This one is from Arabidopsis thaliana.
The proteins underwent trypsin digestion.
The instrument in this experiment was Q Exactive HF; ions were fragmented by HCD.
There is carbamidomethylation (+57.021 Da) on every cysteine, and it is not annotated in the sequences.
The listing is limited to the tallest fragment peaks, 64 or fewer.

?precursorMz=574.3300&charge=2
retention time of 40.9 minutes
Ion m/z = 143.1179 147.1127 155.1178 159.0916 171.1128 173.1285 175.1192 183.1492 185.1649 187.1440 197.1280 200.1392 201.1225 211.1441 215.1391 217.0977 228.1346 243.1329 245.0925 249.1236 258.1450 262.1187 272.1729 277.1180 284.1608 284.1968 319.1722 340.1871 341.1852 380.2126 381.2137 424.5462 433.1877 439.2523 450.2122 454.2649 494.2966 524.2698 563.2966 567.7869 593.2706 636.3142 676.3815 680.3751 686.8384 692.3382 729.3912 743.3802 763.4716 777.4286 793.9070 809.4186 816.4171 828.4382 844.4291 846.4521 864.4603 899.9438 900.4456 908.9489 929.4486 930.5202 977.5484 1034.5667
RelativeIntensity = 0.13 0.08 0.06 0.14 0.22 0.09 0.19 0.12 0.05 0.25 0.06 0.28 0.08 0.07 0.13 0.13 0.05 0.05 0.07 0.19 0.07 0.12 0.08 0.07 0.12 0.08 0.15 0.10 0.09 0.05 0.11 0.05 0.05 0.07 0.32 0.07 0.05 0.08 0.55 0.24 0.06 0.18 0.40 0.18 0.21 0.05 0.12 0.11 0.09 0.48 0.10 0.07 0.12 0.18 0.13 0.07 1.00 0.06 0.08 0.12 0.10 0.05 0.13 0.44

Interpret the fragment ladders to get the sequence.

Charge 2+ and m/z 574.3300 put the neutral mass of the precursor at 1146.645 Da.

Beginning at water plus a proton (19.018), read the y ions from the C-terminus:
y1 175.1192: +156.1014 = R
y3 319.1722: +144.0530 = tentatively G + S, order unknown
y4 450.2122: +131.0400 = M
y5 563.2966: +113.0844 = L/I
y6 676.3815: +113.0849 = L/I
y7 777.4286: +101.0471 = T
y8 864.4603: +87.0317 = S
y9 977.5484: +113.0881 = L/I
y10 1034.5667: +57.0183 = G
MH+ exceeds the last y ion by 113.09, corresponding to L/I

b ladder (N-terminus first), start = proton (1.007):
b2 171.1128: +170.1055 = tentatively A + V, or G + L/I, order unknown
b3 284.1968: +113.0840 = L/I

Sequence with mass gaps: LGLSTLLM[144.0530 Da]R. Each L may be isoleucine.

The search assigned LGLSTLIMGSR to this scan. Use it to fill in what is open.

144.0530 = GS (calculated 144.053)
Peptide mass: 1146.643 Da (calculated).

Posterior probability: 99%
Peaks accounted for: 175.1192 y1, 319.1722 y3, 450.2122 y4, 563.2966 y5, 676.3815 y6, 777.4286 y7, 864.4603 y8, 977.5484 y9, 1034.5667 y10, 171.1128 b2, 284.1968 b3, 433.1877 y4-NH3, 380.2126 y7-H2O²⁺, 846.4521 y8-H2O, 454.2649 b5-H2O, 143.1179 a2, 173.1285 internal LS-CO, 187.1440 internal TL-CO, 197.1280 internal TL-H2O, 201.1225 internal LS, 215.1391 internal TL, 258.1450 internal GLS